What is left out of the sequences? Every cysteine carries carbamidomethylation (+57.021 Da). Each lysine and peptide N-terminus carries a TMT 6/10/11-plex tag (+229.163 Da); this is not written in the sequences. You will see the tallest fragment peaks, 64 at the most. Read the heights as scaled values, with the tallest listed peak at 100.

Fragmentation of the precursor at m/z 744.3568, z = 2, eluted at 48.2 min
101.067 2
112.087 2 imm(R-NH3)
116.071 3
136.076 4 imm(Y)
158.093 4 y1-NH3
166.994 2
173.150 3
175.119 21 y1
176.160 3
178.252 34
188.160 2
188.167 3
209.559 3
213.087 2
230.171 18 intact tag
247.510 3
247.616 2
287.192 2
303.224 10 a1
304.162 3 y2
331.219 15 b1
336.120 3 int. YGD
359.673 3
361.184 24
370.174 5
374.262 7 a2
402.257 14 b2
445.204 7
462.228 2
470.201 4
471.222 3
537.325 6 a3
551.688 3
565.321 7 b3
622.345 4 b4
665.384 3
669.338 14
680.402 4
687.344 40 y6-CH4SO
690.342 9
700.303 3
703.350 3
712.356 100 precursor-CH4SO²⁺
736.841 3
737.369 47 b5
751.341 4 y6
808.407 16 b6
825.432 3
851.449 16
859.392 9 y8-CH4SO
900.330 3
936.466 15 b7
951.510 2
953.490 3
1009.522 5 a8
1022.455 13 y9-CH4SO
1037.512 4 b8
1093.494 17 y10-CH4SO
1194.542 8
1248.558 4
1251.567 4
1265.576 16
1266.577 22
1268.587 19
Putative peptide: TAYGDAQTM(+15.99)ER 99%
PTMs: oxidation on M9
Molecular formula: C58[13C]4H99N16[15N]O23S
From protein: Stage 0 sporulation protein A homolog (Dhaf_4841, B8FZ84)
Protein positions: 80-90
Precursor neutral mass: 1486.699 Da
Termini: one end was not made by the enzyme
Order not shown by the fragments: none

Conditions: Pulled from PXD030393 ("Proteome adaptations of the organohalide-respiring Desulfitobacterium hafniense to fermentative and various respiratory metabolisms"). Sample source (organism): Desulfitobacterium hafniense DCB-2. The sample: strain: DCB-2; material: cells; extract: OFF-Gel peptide fraction; fraction: 02. Enzyme used for proteolysis: trypsin. MS/MS on Orbitrap Fusion Lumos, fragmentation by HCD.